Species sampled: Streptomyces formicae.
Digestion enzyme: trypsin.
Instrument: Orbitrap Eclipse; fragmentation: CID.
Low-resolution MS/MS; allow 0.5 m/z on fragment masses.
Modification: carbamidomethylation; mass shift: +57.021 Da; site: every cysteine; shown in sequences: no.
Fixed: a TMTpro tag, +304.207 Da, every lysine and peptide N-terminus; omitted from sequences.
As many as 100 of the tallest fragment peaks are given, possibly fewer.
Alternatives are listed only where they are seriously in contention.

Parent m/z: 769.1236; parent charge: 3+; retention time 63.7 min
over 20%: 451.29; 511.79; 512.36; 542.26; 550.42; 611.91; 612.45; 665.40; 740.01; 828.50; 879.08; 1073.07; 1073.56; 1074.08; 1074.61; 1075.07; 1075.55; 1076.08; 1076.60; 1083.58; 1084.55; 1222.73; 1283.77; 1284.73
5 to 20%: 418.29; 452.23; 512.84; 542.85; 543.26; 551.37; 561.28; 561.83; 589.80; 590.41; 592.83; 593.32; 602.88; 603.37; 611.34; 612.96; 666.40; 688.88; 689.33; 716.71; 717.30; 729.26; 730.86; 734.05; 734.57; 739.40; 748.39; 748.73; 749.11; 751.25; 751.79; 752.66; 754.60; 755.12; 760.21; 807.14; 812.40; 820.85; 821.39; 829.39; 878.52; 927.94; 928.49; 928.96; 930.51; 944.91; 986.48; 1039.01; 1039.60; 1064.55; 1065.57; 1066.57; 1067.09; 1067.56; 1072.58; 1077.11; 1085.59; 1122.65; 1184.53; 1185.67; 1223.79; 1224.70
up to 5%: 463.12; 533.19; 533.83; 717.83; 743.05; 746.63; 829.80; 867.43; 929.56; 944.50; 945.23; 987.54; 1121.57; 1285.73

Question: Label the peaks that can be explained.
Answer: 451.29 = y1 | 550.42 = y2 | 665.40 = y3 | 828.50 = y4 | 986.48 = y6 | 1083.58 = y7 | 542.26 = y7^2+ | 592.83 = y8^2+ | 1283.77 = y9 | 944.50 = y12^2+ | 418.29 = b1 | 511.79 = b4^2+ | 561.28 = b5^2+ | 1222.73 = b6 | 611.91 = b6^2+ | 688.88 = b8^2+ | 739.40 = b9^2+ | 878.52 = b11^2+ | 928.49 = b12^2+ | 602.88 = b6-H2O^2+ | 452.23 = y1 isotope | 551.37 = y2 isotope | 666.40 = y3 isotope | 829.39 = y4 isotope | 1223.79 = b6 isotope | 1284.73 = y9 isotope

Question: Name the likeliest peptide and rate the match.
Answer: IKGDVTPGTYDVK - 0.99

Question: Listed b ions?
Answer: b1, b4, b5, b6, b8, b9, b11 and b12.